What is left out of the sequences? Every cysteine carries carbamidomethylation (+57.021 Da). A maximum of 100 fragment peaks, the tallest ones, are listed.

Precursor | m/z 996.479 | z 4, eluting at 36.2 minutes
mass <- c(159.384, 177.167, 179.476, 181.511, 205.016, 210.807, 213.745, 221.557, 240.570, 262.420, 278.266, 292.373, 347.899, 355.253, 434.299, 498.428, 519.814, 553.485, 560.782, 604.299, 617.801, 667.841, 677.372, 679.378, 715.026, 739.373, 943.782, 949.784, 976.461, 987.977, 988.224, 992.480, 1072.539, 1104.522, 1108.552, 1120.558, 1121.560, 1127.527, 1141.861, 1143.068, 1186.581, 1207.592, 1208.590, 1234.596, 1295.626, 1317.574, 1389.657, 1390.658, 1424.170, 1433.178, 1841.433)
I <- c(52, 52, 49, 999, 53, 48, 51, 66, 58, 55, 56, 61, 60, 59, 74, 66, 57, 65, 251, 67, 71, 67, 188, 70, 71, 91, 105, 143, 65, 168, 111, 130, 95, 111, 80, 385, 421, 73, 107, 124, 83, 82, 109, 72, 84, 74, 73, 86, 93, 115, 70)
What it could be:
1. MWSLHVAGPPSAVPEHGLGFAAASSSGSSSPCSVNAGFIR (prob. 60%)
Measured neutral mass: 3981.887 Da
Fragment matches: y10²⁺ at 560.782 | y11²⁺ at 604.299 | b12²⁺ at 617.801 | y6 at 677.372 | y10 at 1120.558 | y10+i at 1121.560 | y11 at 1207.592 | y11+i at 1208.590 | b12 at 1234.596

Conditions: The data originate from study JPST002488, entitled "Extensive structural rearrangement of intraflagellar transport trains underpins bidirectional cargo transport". Taxon: Chlamydomonas reinhardtii. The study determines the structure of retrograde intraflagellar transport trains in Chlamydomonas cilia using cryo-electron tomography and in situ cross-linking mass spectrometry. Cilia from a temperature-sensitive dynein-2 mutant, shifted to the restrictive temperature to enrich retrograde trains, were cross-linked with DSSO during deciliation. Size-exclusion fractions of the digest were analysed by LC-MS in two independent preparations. Conditions of this sample: strain: CC-4422 (dhc1b-3, mt+); genotype: dhc1b-3 temperature-sensitive dynein-2 heavy chain mutant; material: cilia; treatment: 34 °C for 10 hours, in situ DSSO cross-linking; medium: Tris-acetate-phosphate (TAP); extract: DSSO cross-linked peptides, size exclusion chromatography fraction; fraction: SEC A4. The proteins were cleaved with trypsin. Note that the instrument was Orbitrap Eclipse.